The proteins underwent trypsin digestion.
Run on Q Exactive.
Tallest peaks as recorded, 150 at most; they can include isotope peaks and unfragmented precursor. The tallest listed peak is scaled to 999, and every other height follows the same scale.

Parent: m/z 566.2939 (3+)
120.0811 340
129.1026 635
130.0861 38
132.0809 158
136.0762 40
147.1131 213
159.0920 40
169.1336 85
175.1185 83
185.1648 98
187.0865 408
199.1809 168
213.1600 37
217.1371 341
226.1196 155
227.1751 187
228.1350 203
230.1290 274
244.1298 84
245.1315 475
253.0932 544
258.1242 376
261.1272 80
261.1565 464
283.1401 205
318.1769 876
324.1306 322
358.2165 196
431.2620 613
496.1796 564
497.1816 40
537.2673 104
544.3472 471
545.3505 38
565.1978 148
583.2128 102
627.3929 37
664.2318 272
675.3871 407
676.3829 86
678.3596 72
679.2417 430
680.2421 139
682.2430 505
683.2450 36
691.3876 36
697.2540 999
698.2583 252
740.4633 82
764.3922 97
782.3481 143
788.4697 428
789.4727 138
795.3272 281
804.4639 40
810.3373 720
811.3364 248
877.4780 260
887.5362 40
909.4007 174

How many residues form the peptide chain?
15 residues in total.

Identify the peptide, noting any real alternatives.
DHAD(cam)SNIVIMLIGNK 90%

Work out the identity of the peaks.
y1-H2O at 129.10; y1-NH3 at 130.09; y1 at 147.11; int(IV-CO) at 185.16; int(LI-CO) at 199.18; int(IV) at 213.16; int(IM-CO) at 217.14; int(LI) at 227.18; int(NI) at 228.14; y2-NH3 at 244.13; int(IM) at 245.13; b2 at 253.09; y2 at 261.16; y3 at 318.18; b3 at 324.13; int(IML) at 358.22; y4 at 431.26; b4 at 496.18; b4 isotope at 497.18; y5 at 544.35; y5 isotope at 545.35; b5 at 583.21; y6 at 675.39; b6-H2O at 679.24; b6-H2O isotope at 680.24; b6 at 697.25; b6 isotope at 698.26; a7 at 782.35; y7 at 788.47; y7 isotope at 789.47; b7 at 810.34; b7 isotope at 811.34; y8 at 887.54; b8 at 909.40

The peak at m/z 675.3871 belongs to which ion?
Identity of m/z 675.3871: y6 - the last 6 residues (MLIGNK), charge 1+.

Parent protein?
Ras-related protein RABA2a (RABA2A, O04486), residues 112 to 126 (other genes whose proteins hold it: 1).